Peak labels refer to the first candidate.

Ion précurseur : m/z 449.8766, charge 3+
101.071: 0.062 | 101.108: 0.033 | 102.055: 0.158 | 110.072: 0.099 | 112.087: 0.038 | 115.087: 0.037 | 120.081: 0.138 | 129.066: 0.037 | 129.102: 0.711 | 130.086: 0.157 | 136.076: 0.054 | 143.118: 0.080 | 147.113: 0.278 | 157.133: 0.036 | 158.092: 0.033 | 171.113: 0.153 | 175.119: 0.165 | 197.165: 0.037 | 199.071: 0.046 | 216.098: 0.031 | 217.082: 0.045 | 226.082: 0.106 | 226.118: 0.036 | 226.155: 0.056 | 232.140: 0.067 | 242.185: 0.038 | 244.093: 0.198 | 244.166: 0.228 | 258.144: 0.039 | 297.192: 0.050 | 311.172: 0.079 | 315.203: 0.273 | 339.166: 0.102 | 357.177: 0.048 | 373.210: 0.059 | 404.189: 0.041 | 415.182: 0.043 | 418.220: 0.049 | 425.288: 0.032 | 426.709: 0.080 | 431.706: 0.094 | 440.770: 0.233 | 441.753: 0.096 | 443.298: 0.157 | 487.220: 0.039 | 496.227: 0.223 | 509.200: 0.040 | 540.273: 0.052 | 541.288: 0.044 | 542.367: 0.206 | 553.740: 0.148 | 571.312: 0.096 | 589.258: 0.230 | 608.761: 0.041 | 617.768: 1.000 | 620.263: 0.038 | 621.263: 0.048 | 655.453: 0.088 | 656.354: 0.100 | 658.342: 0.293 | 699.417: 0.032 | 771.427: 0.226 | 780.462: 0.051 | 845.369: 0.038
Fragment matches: 175.119 is y1 +R, 431.706 is y7^2, 496.227 is y8^2 +E, 553.740 is y9^2 +D, 589.258 is y10^2 +A, 617.768 is y11^2 +G, 171.113 is b2 +LG, 357.177 is b4 +AD, 158.092 is y1-NH3, 845.369 is y7-NH3, 487.220 is y8-H2O^2, 608.761 is y11-H2O^2, 339.166 is b4-H2O, 143.118 is a2, 244.093 is GAD internal, 102.055 is immonium E, 112.087 is immonium R-NH3
Potential peptides:
- LGADESEEEGRR, very high
Mods: none
Elemental formula: C52H86N18O24
Theoretical neutral mass: 1346.6062 Da
Explained intensity: 36%
Bonds covered: 6 of 11
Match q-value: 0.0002
From protein: Nardilysin (NRDC, O43847)
Protein positions: 81-92
Taxon: Homo sapiens
Observed mass: 1346.608 Da

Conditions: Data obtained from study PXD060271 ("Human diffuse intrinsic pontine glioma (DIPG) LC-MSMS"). Material from Homo sapiens was analysed. Sample details: material: cells; extract: anti-Flag immunoprecipitation. The protease used was trypsin. How were the spectra acquired? On Q Exactive HF, using HCD.